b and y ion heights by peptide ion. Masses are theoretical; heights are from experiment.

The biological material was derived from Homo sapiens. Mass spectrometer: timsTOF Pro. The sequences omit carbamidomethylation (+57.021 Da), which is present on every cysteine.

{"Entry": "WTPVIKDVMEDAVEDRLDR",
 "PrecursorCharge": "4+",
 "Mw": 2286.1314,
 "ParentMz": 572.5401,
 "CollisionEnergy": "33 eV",
 "m_z": [1088.533,973.506,951.983,902.469,902.449,845.907,840.461,781.859,724.346,674.812,674.358,609.291,544.770,487.257,451.738,403.230,288.134],
 "intensity": [67,45,69,80,59,65,57,100,89,58,48,56,85,81,65,64,22],
 "annotation": ["y9+","y8+","y16++","y7+","y15++","y14++","b7+","y13++","y12++","y11++","y5+","y10++","y9++","y8++","y7++","y3+","b2+"]}

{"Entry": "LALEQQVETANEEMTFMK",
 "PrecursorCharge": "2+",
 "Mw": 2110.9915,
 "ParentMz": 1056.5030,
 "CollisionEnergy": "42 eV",
 "m_z": [1685.751,1429.634,1330.565,1201.523,1100.475,1083.568,1029.438,915.395,911.483,782.441,683.372,657.310,526.269,425.222],
 "intensity": [100,20,16,59,26,48,71,37,70,73,77,35,24,67],
 "annotation": ["y14+","y12+","y11+","y10+","y9+","b10+","y8+","y7+","b8+","b7+","b6+","y5+","y4+","y3+"]}

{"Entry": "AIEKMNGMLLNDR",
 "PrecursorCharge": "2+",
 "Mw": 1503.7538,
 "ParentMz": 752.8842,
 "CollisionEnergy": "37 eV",
 "m_z": [1320.640,1191.597,1063.502,932.462,818.419,687.349,573.307,517.273,404.189,314.171],
 "intensity": [44,42,16,47,43,53,100,72,47,64],
 "annotation": ["y11+","y10+","y9+","y8+","y7+","b6+","b5+","y4+","y3+","b3+"]}

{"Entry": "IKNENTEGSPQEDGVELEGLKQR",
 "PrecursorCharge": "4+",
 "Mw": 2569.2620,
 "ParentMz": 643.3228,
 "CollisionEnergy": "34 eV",
 "m_z": [1372.707,1243.664,973.458,886.427,871.439,843.505,799.413,750.886,750.334,730.421,700.362,686.857,622.336,601.378,564.822,544.357,422.256],
 "intensity": [44,56,28,34,46,33,81,53,51,90,97,100,50,66,98,34,95],
 "annotation": ["y12+","y11+","b9+","b8+","y16++","y7+","y14++","y13++","b14++","y6+","b6+","y12++","y11++","y5+","y10++","y4+","y7++"]}

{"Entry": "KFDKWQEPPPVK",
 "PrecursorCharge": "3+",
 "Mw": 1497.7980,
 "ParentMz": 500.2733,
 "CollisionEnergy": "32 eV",
 "m_z": [666.382,537.340,530.267,481.740,440.287,391.198,343.234],
 "intensity": [63,7,79,82,100,24,81],
 "annotation": ["y6+","y5+","b8++","b7++","y4+","b3+","y3+"]}

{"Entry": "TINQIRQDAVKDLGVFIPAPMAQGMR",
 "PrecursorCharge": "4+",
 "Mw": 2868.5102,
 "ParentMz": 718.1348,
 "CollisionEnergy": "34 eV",
 "m_z": [1139.617,1071.544,1040.581,969.511,958.460,956.536,899.994,861.407,854.484,826.460,790.370,776.926,748.415,693.317,691.873,570.325,570.312,562.277,520.778,491.239,479.733,395.689,363.181],
 "intensity": [37,30,32,29,46,43,59,48,54,34,56,57,48,47,55,33,25,34,38,28,76,100,54],
 "annotation": ["b10+","y10+","b19++","b8+","y9+","b17++","b16++","y8+","b7+","b15++","y7+","b14++","b13++","y6+","b12++","b5+","b10++","y5+","b9++","y4+","y9++","y7++","y3+"]}

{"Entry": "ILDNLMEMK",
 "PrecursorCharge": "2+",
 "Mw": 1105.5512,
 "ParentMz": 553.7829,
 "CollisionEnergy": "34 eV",
 "m_z": [993.474,880.390,765.363,651.320,538.236,407.196,278.153],
 "intensity": [50,63,42,61,41,72,100],
 "annotation": ["y8+","y7+","y6+","y5+","y4+","y3+","y2+"]}

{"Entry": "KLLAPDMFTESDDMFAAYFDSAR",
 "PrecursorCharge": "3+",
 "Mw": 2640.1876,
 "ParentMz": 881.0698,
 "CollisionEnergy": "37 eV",
 "m_z": [1463.672,1178.530,1146.586,1143.970,1097.497,1047.489,1017.544,942.431,916.496,906.913,900.421,871.394,829.384,797.860,769.428,758.347,732.340,638.387,617.313,595.283,524.248,448.215,426.307,355.270,333.188],
 "intensity": [18,6,30,47,45,31,38,51,39,16,67,42,100,56,22,70,64,52,50,86,44,36,48,41,44],
 "annotation": ["b13+","y10+","b10+","y20++","b19++","y9+","b9+","b17++","b8+","b16++","y8+","b15++","y7+","b14++","b7+","y6+","b13++","b6+","b11++","y5+","y9++","y4+","b4+","b3+","y3+"]}

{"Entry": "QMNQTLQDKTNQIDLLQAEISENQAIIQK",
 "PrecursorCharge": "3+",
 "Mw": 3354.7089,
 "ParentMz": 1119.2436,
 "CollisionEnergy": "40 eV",
 "m_z": [1428.196,1392.677,1343.717,1302.611,1272.679,1163.589,1107.047,1030.553,1007.007,959.425,943.521,942.978,849.475,829.894,814.478,736.391,502.208,501.340,388.255],
 "intensity": [58,50,33,8,43,64,100,30,65,34,62,75,71,71,28,78,76,51,97],
 "annotation": ["b25++","b24++","y12+","b11+","y11+","b20++","b19++","y9+","b17++","b8+","y8+","b16++","y15++","b14++","y7+","y13++","b4+","y4+","y3+"]}

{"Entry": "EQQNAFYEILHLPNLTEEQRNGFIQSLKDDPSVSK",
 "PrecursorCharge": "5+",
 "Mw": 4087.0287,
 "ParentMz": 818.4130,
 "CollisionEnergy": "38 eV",
 "m_z": [1075.563,988.531,960.003,881.379,875.447,849.418,760.901,747.352,732.391,718.315,687.328,658.856,602.314,571.247,517.298,500.210,494.769,420.245,386.167,234.145],
 "intensity": [8,83,86,21,40,42,100,67,81,100,64,8,89,48,83,71,81,47,96,90],
 "annotation": ["y10+","y9+","y17++","b7+","y8+","b14++","y14++","y7+","y13++","b6+","b11++","y12++","y11++","b5+","y5+","b4+","y9++","y4+","b3+","y2+"]}

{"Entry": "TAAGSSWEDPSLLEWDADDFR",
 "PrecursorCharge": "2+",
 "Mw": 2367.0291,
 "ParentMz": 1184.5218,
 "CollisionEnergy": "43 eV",
 "m_z": [1463.680,1444.659,1315.616,1202.532,1166.511,1053.427,924.385,905.364,790.337,738.305,661.294],
 "intensity": [84,99,65,100,82,91,73,97,65,100,12],
 "annotation": ["y12+","b14+","b13+","b12+","y9+","y8+","y7+","b9+","b8+","y6+","b7+"]}

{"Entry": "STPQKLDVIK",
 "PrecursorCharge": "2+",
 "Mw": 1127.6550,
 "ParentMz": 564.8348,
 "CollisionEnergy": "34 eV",
 "m_z": [940.583,843.530,770.404,715.471,655.377,587.376,359.265,260.197],
 "intensity": [100,78,55,58,63,17,73,49],
 "annotation": ["y8+","y7+","b7+","y6+","b6+","y5+","y3+","y2+"]}